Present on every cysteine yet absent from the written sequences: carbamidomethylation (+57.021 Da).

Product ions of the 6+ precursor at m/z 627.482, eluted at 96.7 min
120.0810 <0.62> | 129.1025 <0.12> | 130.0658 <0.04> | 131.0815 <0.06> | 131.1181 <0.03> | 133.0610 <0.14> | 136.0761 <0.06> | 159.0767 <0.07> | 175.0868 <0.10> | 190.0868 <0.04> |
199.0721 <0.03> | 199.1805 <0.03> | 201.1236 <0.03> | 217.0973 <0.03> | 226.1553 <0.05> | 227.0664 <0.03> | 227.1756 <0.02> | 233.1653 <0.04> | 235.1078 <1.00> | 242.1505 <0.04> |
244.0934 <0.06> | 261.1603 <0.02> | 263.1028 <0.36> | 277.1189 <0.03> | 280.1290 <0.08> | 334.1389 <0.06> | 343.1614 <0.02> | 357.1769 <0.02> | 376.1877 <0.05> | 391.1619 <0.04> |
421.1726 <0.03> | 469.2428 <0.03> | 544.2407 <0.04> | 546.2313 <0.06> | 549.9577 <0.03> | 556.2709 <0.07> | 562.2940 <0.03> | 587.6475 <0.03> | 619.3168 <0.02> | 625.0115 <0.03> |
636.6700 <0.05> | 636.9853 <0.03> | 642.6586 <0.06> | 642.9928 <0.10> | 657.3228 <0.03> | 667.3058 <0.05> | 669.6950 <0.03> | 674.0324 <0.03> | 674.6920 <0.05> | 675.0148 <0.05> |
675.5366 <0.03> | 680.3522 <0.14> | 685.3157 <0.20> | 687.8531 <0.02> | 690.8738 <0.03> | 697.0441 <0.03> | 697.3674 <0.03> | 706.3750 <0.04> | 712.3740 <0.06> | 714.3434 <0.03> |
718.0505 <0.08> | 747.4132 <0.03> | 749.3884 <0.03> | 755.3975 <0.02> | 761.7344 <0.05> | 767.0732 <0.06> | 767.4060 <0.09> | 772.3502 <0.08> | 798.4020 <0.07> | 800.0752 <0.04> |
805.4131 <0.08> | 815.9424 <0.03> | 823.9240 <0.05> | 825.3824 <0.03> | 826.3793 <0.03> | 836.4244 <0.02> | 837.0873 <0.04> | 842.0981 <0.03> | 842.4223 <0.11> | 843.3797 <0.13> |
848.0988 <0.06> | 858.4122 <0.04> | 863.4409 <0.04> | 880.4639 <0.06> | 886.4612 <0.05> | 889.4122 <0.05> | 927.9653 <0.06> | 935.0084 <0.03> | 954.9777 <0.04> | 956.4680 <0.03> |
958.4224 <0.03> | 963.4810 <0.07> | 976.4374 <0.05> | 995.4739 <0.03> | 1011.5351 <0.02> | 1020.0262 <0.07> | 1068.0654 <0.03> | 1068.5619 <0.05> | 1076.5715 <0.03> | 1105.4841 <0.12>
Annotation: immonium F 120.08, int(AS-CO) 131.08, y1+ 133.06, int(AS) 159.08, int(LL-CO) 199.18, int(PK) 226.16, int(LL) 227.18, int(FL-CO) 233.17, a2+ 235.11, int(LQ) 242.15, int(QD) 244.09, int(FL) 261.16, b2+ 263.10, int(EF) 277.12, y2+ 280.13, b3+ 334.14, int(LQD) 357.18, int(DFL) 376.19, y3-H2O+ 391.16, b4+ 421.17, int(PKGAD) 469.24, b11-H2O++ 544.24, y4+ 546.23, int(PKGADS) 556.27, y16+++ 642.66, y16+++ isotope 642.99, y17+++ 680.35, y18+++ 718.05, y19+++ 767.07, y19+++ isotope 767.41, y20+++ 805.41, y21+++ 848.10, y7+ 858.41, y14++ 863.44, b9+ 889.41, y15++ 927.97, y16-NH3++ 954.98, b10-H2O+ 958.42, y16++ 963.48, b10+ 976.44, y8+ 995.47, y17++ 1020.03, y18-NH3++ 1068.07, y18-NH3++ isotope 1068.56, y18++ 1076.57, b11+ 1105.48
Leading candidate: DFASPKGADSELQDFLLAEKQKAQFHAQIHEFN [99%]
Calculated monoisotopic mass: 3758.8329 Da; Matched intensity: 64%; Protein match: Mitochondrial import inner membrane translocase subunit (LOC113507331, A0A7E5X0K6); Residues: 6-38; Taxon: Trichoplusia ni; Measured neutral mass: 3758.848 Da

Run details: This one is from Trichoplusia ni. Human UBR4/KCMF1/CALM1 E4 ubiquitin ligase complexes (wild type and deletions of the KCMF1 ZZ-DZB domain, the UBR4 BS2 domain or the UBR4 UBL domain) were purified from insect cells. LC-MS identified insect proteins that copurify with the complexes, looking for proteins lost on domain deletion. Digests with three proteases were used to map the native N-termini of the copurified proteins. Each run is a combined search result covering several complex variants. Sample conditions: strain: High Five cells; material: purified recombinant human UBR4/KCMF1/CALM1 complex with copurified insect proteins; extract: HisTrap affinity and size-exclusion purification. Enzymatic digestion was performed using Asp-N. Spectra were recorded on Orbitrap Exploris 480 using HCD fragmentation.